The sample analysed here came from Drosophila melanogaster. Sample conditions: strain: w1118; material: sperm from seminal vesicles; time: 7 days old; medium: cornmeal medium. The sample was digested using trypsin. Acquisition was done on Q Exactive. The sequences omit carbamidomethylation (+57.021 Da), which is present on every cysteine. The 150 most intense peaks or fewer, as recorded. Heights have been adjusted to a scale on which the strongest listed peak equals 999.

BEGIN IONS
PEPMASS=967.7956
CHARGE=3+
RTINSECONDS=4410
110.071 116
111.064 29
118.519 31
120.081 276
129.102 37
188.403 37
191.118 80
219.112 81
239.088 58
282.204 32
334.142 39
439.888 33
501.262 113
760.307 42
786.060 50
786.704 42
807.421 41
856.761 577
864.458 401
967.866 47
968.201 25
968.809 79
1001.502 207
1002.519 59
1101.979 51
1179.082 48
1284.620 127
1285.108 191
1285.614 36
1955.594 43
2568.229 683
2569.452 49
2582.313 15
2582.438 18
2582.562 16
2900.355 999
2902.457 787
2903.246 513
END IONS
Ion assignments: imm(H) (110.071); imm(F) (120.081); a(2) (191.118); b(2) (219.112); b(3) (334.142); y(9)^2+ (501.262); b(7) (760.307); y(7) (807.421); y(8) (864.458); y(9) (1001.502); y(23)^2+ (1284.620); y(23) (2568.229)
Candidate: FADPDDVEERPVTGCLVHGLYIEGGR 0.60
Precursor neutral mass: 2900.365 Da